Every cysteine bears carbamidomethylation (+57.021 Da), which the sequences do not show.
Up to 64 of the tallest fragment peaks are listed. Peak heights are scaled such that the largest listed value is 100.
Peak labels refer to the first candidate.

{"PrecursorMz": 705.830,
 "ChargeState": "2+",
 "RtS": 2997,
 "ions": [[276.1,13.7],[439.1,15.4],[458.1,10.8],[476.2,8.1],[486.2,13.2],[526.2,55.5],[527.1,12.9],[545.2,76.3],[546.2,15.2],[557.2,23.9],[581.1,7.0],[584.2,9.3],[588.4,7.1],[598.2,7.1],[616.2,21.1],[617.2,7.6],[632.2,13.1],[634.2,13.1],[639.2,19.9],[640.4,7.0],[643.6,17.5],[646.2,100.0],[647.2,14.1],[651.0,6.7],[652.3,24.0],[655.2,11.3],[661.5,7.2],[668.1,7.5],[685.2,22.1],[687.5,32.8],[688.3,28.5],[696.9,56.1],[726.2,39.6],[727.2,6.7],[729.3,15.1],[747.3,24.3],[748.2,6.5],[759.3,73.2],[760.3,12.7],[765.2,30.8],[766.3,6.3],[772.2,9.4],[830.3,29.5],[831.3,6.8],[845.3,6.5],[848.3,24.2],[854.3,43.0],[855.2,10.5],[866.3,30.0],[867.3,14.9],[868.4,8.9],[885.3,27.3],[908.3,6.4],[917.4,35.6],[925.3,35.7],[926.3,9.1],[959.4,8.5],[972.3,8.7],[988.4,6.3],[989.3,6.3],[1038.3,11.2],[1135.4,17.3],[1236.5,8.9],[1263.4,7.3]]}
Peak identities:
ion	m/z
y2	276.1
y3	439.1
y4	526.2
y5	639.2
y6	726.2
y7	854.3
y8	925.3
y9	1038.3
y10^2+	584.2
b5	486.2
b6	557.2
b7	685.2
b8	772.2
b9	885.3
b10	972.3
b11	1135.4
b12	1236.5
y8-17	908.3
a5	458.1
p-18^2+	696.9
y4 isotope	527.1
y5 isotope	640.4
y6 isotope	727.2
y7 isotope	855.2
y8 isotope	926.3
Putative peptide: GDAELAQSISM[Dioxidation]TR (fairly confident, 90%)
Modifications: dioxidation on M11; Formula: C55H95N17O24S; Theoretical neutral mass: 1409.6457 Da; Explained intensity: 39%; Cleavages seen: 10 of 12; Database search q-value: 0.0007; From protein: Biotin carboxylase (accC, Q8X9B6); Position in protein: 174-186; Taxon: Escherichia coli; Neutral mass: 1409.645 Da; Residues the ladder does not order: G1-A3

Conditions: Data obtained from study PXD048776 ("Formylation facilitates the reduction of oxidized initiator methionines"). The sample was sourced from Escherichia coli. Recorded for this sample: method: C18 nanoLC, Orbitrap Fusion Lumos, positive mode, DDA CID. Proteolytic enzyme: trypsin. Fragmentation technique: CID. Fragment masses are of low resolution, good to about 0.5 m/z.